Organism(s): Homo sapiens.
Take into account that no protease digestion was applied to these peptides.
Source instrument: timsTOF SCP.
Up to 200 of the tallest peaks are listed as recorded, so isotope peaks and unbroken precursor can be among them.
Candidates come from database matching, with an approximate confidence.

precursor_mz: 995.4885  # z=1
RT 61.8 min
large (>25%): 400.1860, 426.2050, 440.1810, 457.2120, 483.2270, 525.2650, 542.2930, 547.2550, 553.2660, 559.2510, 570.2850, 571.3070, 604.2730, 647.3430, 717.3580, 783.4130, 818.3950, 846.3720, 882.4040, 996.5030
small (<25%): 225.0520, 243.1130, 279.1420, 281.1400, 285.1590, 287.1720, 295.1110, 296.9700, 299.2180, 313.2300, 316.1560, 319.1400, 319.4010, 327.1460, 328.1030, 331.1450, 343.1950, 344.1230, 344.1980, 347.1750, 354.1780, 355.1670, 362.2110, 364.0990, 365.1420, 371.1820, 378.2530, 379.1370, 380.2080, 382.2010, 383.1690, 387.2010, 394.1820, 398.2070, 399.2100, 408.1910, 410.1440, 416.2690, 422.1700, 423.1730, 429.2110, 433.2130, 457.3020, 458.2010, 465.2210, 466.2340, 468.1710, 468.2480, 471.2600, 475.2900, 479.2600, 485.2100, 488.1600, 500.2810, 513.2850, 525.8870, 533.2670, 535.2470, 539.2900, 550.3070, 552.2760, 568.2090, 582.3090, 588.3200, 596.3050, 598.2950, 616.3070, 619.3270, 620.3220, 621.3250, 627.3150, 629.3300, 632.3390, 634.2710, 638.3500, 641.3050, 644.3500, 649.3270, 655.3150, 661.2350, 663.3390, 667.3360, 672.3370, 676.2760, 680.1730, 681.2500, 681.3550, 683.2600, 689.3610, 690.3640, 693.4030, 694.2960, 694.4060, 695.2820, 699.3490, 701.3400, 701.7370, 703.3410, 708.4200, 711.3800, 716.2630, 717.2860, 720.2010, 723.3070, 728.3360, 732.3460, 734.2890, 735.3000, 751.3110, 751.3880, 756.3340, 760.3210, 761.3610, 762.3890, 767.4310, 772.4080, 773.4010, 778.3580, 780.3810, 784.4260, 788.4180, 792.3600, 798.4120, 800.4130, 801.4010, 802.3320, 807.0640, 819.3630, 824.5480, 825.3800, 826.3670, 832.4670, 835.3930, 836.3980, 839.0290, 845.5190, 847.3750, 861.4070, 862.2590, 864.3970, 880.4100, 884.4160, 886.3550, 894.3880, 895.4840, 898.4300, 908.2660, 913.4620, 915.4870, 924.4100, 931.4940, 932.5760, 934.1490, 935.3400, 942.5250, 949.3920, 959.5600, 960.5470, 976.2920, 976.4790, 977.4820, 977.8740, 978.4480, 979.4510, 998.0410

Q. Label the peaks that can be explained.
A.
279.1420 → y(2)
426.2050 → y(3)
539.2900 → y(4)
596.3050 → y(5)
825.3800 → y(7)
882.4040 → y(8)
285.1590 → b(3)
400.1860 → b(4)
457.2120 → b(5)
570.2850 → b(6)
717.3580 → b(7)
864.3970 → b(8)
362.2110 → y(3)-CH4SO
408.1910 → y(3)-H2O
475.2900 → y(4)-CH4SO
647.3430 → y(6)-CH4SO
818.3950 → y(8)-CH4SO
383.1690 → b(4)-NH3
440.1810 → b(5)-NH3
552.2760 → b(6)-H2O
553.2660 → b(6)-NH3
699.3490 → b(7)-H2O
846.3720 → b(8)-H2O
429.2110 → a(5)
542.2930 → a(6)
689.3610 → a(7)
836.3980 → a(8)
931.4940 → prec-CH4SO
977.4820 → prec-H2O
978.4480 → prec-NH3
344.1230 → internal GNDG
433.2130 → internal DGIF
465.2210 → internal GIFM(+15.99)
690.3640 → a(7) isotope
847.3750 → b(8)-H2O isotope
979.4510 → prec-NH3 isotope

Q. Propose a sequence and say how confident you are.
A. IGNDGIFM(+15.99)L, confident